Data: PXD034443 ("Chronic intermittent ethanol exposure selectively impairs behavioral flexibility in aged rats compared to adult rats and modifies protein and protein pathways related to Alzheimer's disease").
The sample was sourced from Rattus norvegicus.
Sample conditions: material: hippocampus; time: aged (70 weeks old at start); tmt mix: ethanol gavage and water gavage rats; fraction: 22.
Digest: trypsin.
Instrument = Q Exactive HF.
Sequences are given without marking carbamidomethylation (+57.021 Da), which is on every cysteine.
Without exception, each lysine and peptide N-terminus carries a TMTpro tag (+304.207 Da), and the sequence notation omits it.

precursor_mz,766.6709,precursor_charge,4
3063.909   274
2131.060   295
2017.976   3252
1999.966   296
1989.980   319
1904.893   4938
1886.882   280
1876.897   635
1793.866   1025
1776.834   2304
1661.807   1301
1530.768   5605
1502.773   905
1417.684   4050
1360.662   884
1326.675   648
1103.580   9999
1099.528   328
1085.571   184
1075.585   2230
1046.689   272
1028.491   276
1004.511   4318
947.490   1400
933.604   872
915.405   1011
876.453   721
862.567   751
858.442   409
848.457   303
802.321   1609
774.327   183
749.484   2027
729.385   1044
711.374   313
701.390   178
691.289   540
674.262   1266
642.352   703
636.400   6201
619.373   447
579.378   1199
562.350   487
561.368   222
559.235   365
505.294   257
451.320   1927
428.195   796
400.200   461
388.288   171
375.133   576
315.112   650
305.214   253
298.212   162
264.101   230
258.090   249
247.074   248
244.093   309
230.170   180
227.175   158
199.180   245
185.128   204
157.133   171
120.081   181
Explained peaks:
- 1103.580: b8
- 636.400: y3
- 1530.768: b12
- 1904.893: b15
- 1004.511: b7
- 1417.684: b11
- 2017.976: b16
- 1776.834: b14
- 1075.585: a8
- 749.484: y4
- 451.320: y1
- 947.490: b6
- 1661.807: b13
- 674.262: int(PCGIMD)
- 579.378: y2
- 729.385: b4
- 1502.773: a12
- 1360.662: b10
- 933.604: y6
- 428.195: int(PCGI)
- 862.567: y5
- 876.453: b5
- 642.352: b3
- 315.112: int(PCG)
- 1876.897: a15
- 375.133: int(MDQ)
- 562.350: y2-NH3
- 619.373: y3-NH3
- 858.442: b5-H2O
- 559.235: int(PCGIM)
- 1989.980: a16
- 711.374: b4-H2O
- 244.093: int(DQ)
- 848.457: a5
- 1999.966: b16-H2O
- 2131.060: b17
- 1886.882: b15-H2O
- 1046.689: y7
- 505.294: b2
- 305.214: cleaved tag
- 258.090: int(PC)
- 247.074: int(MD)
- 199.180: int(LI-CO)
- 561.368: y2-H2O
- 185.128: int(IA)
- 1085.571: b8-H2O
- 120.081: Imm-F
- 701.390: a4
- 157.133: int(IA-CO)
- 298.212: int(LIA)
- 227.175: int(LI)
Peptide: AEHSFAGVPCGIMDQLIALLGQK - 0.99
Modified residues: only the fixed ones
Chemical formula: C124[13C]14H225N31[15N]4O38S2
Monoisotopic mass: 3062.6542 Da
Precursor error: +0.1 ppm
Share of listed intensity explained: 91%
Cleavages seen: 20 of 22
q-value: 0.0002
From protein: Galactokinase (Galk1, A0A8I6ARU6)
Protein positions: 173-195
Species: Rattus norvegicus
Neutral mass: 3062.654 Da
Order not fixed by the main ion series: A1-E2, P9-C10